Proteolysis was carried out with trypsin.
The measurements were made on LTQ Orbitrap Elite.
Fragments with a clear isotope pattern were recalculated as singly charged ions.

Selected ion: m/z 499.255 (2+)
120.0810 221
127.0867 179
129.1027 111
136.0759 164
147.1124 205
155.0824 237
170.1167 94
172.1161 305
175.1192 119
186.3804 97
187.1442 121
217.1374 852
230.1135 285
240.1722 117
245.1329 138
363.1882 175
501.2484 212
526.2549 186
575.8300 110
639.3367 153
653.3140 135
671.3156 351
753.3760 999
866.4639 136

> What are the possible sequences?
MINLYTDK [0.99]

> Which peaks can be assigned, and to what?
147.1124 (y1); 363.1882 (y3); 526.2549 (y4); 639.3367 (y5); 753.3760 (y6); 866.4639 (y7); 245.1329 (b2); 129.1027 (y1-18); 217.1374 (a2); 136.0759 (immonium Y)

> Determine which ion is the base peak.
Peak m/z 753.3760 -> y6: the last 6 residues (NLYTDK), charge 1+.

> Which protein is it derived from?
TATA-binding protein-associated factor 2N (TAF15, Q92804), residues 270 to 277.

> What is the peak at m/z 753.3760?
Assignment for m/z 753.3760: y6, i.e. the last 6 residues (NLYTDK), charge 1+.